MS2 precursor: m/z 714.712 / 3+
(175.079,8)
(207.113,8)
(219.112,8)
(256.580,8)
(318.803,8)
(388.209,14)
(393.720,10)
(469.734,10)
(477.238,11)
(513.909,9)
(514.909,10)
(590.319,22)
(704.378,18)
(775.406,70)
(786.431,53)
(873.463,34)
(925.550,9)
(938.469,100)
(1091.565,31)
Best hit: HPELLNAYIAFSPVIDQSK, high
Chemical formula: C99H152N24O29
Calculated mass: 2141.1157 Da
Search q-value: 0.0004
From protein: Pimeloyl-ACP methyl ester carboxylesterase (SAMN05444388_10276, A0A1M5IGU7)
Location: 143-161
Organism: Flavobacterium johnsoniae
Measured neutral mass: 2141.114 Da
Residues whose order the peaks leave open: H1-L4, A10-F11, P13-K19
Ion assignments: 219.112 (internal AF); 388.209 (b7++); 393.720 (y7++); 469.734 (b8++); 477.238 (b4); 590.319 (b5); 704.378 (b6); 775.406 (b7); 786.431 (y7); 873.463 (y8); 938.469 (b8); 1091.565 (y10)

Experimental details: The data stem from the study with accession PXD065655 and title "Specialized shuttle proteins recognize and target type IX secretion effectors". organism=Flavobacterium johnsoniae. Sample conditions: strain: CJ1827 (streptomycin-resistant derivative of ATCC 17061); material: cell lysate; medium: Casitone Yeast Extract (CYE); extract: anti-GFP co-immunoprecipitation after DSSO cross-linking. Proteins were subjected to digestion with trypsin. Mass spectrometer: Q Exactive Plus. Where isotope peaks gave a fragment's charge, it was converted to its singly charged m/z.